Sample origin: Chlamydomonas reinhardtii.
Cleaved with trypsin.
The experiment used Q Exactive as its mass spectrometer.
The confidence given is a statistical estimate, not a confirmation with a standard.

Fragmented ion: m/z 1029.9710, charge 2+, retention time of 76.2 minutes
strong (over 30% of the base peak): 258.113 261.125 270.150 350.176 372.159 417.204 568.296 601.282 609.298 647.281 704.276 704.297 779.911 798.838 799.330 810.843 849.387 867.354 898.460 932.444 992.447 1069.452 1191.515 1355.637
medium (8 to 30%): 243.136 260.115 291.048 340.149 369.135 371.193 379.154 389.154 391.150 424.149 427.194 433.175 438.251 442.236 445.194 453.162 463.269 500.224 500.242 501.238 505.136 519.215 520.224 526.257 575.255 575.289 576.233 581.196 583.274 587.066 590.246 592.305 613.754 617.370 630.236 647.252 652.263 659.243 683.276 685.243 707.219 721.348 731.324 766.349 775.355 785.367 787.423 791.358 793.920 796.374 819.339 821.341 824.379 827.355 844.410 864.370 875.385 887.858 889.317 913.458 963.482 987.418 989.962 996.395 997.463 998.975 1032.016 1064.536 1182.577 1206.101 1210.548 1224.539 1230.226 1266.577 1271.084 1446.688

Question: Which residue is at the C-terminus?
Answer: It is leucine or isoleucine (L/I).

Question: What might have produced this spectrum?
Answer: SDLEMQYETLQEELM(ox)AL (confidence 99%)

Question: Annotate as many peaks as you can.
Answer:
y3	350.176
b4	445.194
b5	576.233
y5	592.305
b6	704.297
y6	721.348
y7	849.387
b7	867.354
b8	996.395
b10	1210.548
y11	1355.637

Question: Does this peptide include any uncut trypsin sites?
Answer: None present.